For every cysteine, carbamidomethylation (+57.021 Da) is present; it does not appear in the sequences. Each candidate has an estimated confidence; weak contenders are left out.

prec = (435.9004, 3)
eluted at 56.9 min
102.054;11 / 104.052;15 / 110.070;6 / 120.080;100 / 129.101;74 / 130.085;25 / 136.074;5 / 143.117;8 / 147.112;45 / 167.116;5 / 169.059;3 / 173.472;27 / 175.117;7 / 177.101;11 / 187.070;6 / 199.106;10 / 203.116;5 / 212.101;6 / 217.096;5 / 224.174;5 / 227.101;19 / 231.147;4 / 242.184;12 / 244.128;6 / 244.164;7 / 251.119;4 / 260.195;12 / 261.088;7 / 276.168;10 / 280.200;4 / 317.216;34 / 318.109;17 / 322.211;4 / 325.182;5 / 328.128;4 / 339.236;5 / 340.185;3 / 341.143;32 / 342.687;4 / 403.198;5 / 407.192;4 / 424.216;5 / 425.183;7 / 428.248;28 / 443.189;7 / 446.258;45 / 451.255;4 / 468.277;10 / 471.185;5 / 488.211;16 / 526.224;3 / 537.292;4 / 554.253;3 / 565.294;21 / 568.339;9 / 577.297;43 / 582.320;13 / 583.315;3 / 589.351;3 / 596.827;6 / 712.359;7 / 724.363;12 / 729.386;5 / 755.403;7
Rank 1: KLPENFMEGLK
Confidence in the match: 0.99
Close rivals: none in contention
Modifications: none
Molecular formula: C59H96N14O17S
Calculated monoisotopic mass: 1304.6799 Da
Bonds covered: 9 of 10
Observed mass: 1304.679 Da
Residues whose order the peaks leave open: K1-L2
Identified fragments: imm F 120.080, y1-H2O 129.101, y4 446.258, y1 147.112, y5 577.297, y3 317.216, int PEN 341.143, y4-H2O 428.248, y1-NH3 130.085, b5-NH3 565.294, int PE 227.101, int MEG 318.109, int PENF 488.211, imm M 104.052, b5 582.320, y2 260.195, y6 724.363, b2 242.184, imm E 102.054, b4 468.277, int PE-CO 199.106, b6-NH3 712.359, int ME 261.088, int EG 187.070, b3 339.236, b2-H2O 224.174, b6 729.386, b3-NH3 322.211, b4-NH3 451.255, int LPE 340.185, int EG-H2O 169.059

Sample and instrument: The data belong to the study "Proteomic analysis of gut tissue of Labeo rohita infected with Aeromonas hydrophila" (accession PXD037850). This one is from Labeo rohita. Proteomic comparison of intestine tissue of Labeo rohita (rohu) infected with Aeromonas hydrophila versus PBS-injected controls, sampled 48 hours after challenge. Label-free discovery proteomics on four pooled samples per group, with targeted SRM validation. SDS lysis, FASP trypsin digestion, C18 tip cleanup; 1 ug peptides on Easy-nLC 1200 with Orbitrap Fusion, 120 min gradient, DDA, label-free quantification. Experimental condition: material: intestine tissue; treatment: vehicle (PBS injection); time: 48 hours post infection. enzyme=trypsin. Peptides were fragmented with HCD and the spectra were recorded on Orbitrap Fusion.